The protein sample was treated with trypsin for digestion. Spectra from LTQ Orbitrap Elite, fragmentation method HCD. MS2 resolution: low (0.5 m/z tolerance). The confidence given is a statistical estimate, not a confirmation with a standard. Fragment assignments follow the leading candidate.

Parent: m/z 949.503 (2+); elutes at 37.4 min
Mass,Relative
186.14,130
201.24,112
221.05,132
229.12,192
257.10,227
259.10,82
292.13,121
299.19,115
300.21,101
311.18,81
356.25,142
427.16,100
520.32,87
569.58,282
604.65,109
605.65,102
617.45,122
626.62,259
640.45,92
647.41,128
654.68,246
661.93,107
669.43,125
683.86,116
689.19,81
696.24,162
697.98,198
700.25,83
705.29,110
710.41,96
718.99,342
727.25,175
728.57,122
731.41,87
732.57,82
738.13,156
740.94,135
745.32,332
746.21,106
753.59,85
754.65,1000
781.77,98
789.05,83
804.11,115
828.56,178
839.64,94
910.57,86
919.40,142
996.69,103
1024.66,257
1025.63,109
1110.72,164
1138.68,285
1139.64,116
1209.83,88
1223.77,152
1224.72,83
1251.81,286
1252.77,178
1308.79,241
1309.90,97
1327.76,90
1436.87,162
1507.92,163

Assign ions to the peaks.
a2: 201.24
y2: 221.05
b2: 229.12
y3: 292.13
b3: 300.21
b12^2: 626.62
y7: 647.41
b7-17: 710.41
b14^2: 718.99
b15^2: 754.65
b8: 828.56
a10: 996.69
b10: 1024.66
b10 iso1: 1025.63
a11: 1110.72
b11: 1138.68
b11 iso1: 1139.64
a12: 1223.77
b12: 1251.81
b12 iso1: 1252.77
b13: 1308.79
b13 iso1: 1309.90
y13: 1327.76
b14: 1436.87
b15: 1507.92

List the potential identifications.
VEATGIRTPVNIGQAVASD
Posterior probability: 0.99

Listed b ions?
b2, b3, b8, b10, b11, b12, b13, b14 and b15.

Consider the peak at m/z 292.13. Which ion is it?
The signal at m/z 292.13 corresponds to y3, namely the last 3 residues (ASD), charge 1+.

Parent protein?
Type 3a cellulose-binding domain protein (Ccel_1491, B8I218, Ruminiclostridium cellulolyticum), residues 853 to 871.

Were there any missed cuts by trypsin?
Uncut after R7; total 1.